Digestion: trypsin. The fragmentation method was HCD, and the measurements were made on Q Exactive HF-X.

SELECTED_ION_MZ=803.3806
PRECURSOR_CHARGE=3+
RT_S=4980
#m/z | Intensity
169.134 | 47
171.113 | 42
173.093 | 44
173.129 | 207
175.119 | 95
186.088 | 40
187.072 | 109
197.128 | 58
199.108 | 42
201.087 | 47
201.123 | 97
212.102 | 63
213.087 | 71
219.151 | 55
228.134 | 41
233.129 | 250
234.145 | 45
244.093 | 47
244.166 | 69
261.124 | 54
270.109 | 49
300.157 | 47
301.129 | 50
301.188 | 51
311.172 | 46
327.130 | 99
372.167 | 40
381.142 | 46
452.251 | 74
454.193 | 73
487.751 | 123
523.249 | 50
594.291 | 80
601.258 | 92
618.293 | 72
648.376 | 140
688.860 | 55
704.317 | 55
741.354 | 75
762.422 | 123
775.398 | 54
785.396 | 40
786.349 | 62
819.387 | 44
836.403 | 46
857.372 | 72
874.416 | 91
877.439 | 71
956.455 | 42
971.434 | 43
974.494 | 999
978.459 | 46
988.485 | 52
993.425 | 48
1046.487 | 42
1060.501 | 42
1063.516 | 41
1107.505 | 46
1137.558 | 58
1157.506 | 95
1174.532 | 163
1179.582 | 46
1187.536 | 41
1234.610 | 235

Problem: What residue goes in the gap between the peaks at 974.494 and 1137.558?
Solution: The gap is 163.064, which matches tyrosine (Y), residue mass 163.063.

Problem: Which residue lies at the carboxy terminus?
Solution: K, lysine.

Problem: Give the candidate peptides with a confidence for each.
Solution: GELGNFGQAWNPYPDNPVAFSK
Est. probability: 99%

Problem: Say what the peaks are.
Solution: 234.145 is y2+ +SK, 452.251 is y4+ +AF, 648.376 is y6+ +PV, 762.422 is y7+ +N, 877.439 is y8+ +D, 974.494 is y9+ +P, 487.751 is y9++, 1137.558 is y10+ +Y, 1234.610 is y11+ +P, 187.072 is b2+ +GE, 300.157 is b3+ +L, 618.293 is b6+ +GNF, 874.416 is b9+ +GQA, 1060.501 is b10+ +W, 1174.532 is b11+ +N, 1046.487 is y19-NH3++, 454.193 is b5-NH3+, 601.258 is b6-NH3+, 786.349 is b8-NH3+, 857.372 is b9-NH3+, 1157.506 is b11-NH3+, 169.134 is int PV-CO, 171.113 is int LG, 186.088 is int GQ, 197.128 is int PV, 212.102 is int NP, 213.087 is int PD, 233.129 is int PY-CO, 261.124 is int PY, 301.129 is int WN, 311.172 is int NPV, 327.130 is int PDN, 372.167 is int AWN, 523.249 is int PDNPV, 594.291 is int PDNPVA

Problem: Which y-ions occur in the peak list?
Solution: y2, y4, y6, y7, y8, y9, y10 and y11.

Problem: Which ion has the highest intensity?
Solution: The peak at m/z 974.494 comes from y9+, that is, the last 9 residues (PDNPVAFSK), charge 1+.

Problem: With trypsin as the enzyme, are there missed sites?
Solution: None were missed.

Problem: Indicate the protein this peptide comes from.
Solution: Light harvesting complex protein (LHCP29, D7FPU8), residues 146 to 167.